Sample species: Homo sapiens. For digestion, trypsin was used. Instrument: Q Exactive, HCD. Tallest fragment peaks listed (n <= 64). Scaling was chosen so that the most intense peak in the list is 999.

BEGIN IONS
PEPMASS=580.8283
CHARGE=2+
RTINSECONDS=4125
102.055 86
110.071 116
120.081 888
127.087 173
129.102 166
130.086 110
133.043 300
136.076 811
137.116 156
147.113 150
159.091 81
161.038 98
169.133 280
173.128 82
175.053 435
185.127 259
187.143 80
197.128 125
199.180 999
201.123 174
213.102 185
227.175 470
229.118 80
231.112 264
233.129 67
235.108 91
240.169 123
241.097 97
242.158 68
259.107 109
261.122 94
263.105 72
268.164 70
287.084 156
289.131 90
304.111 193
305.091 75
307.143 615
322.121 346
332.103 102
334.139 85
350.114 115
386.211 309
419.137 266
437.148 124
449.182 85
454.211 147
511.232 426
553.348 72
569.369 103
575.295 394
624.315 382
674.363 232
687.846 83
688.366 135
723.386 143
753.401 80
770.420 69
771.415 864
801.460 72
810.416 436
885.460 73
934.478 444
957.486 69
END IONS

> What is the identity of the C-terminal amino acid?
Arginine, i.e. R.

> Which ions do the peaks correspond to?
  120.08 immonium F
  136.08 immonium Y
  159.09 immonium W
  169.13 int. PV-CO
  185.13 y1
  197.13 int. PV
  199.18 a2
  227.18 b2
  233.13 int. YP-CO
  261.12 int. YP
  386.21 y6(2+)
  575.30 y4
  674.36 y5
  771.42 y6
  934.48 y7

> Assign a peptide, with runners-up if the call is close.
LIYPVGFWR[+10.0083]
P(correct): 99%

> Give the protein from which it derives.
Endonuclease III-like protein 1 (NTHL1, P78549), residues 167 to 175.